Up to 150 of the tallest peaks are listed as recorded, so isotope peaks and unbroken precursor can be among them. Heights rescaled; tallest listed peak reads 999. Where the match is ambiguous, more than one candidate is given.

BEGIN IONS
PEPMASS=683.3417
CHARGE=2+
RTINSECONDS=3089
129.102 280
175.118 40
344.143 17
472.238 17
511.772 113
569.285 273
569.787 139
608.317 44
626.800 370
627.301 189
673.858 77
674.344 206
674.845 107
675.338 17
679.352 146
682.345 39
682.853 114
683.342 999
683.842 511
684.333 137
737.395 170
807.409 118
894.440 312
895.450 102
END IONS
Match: IN[+0.9840]DKSQAFNTAR (near certain)
PTMs: deamidation on N2 | Explained intensity: 75% | Bond coverage: 8 of 11 | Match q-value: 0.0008 | Protein: Succinate dehydrogenase flavoprotein subunit (sdhA, Q88FA7) | Residues: 501-512 | Protein's organism: Pseudomonas putida | Neutral mass: 1364.669 Da | Order taken from the database: F8-A11
Labelled peaks:
175.12: y1
608.32: y5
679.35: y6
807.41: y7
894.44: y8
511.77: y9(2+)
569.29: y10(2+)
626.80: y11(2+)
344.14: b3
472.24: b4
683.34: precursor(2+)
569.79: y10(2+)+i
627.30: y11(2+)+i
683.84: precursor(2+)+i
895.45: y8+i

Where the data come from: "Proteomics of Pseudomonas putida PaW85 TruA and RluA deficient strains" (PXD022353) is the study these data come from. The specimen is from Pseudomonas putida KT2440. Experimental condition: strain: PaW85 (KT2440 isogenic); material: whole cells; genotype: rluA deletion; medium: M9 glucose + casamino acids; time: mid-log phase. The digesting enzyme was trypsin. Spectrometer: LTQ Orbitrap XL.